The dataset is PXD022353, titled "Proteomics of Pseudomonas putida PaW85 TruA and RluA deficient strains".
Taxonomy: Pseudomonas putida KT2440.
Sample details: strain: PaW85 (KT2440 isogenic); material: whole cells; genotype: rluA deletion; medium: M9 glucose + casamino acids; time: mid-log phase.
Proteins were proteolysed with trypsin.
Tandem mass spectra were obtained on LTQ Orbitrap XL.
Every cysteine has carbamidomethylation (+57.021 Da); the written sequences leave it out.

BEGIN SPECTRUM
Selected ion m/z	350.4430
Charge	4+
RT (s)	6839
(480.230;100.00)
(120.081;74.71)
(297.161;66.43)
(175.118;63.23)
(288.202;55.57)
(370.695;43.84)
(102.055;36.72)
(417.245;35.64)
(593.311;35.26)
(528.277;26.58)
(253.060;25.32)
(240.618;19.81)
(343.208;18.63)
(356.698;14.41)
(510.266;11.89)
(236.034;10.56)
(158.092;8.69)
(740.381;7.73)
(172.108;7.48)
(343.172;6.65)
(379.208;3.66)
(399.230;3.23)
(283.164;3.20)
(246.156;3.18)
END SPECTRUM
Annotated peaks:
175.118 y1
288.202 y2
417.245 y3
343.172 b3
480.230 b4
240.618 b4^2+
593.311 b5
297.161 b5^2+
740.381 b6
370.695 b6^2+
158.092 y1-NH3
399.230 y3-H2O
528.277 y4-H2O
102.055 E immonium
120.081 F immonium
Putative peptide: RADHIFIEELR, probability 99%
PTMs: none
Elemental formula: C62H99N19O18
Error: +1.0 ppm
Share of listed intensity explained: 86%
Bonds covered: 7 of 10
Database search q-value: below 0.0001
From protein: GMP synthase [glutamine-hydrolyzing] (guaA, Q88P21)
Position in protein: 426-436
Taxon: Pseudomonas putida
Neutral mass: 1397.743 Da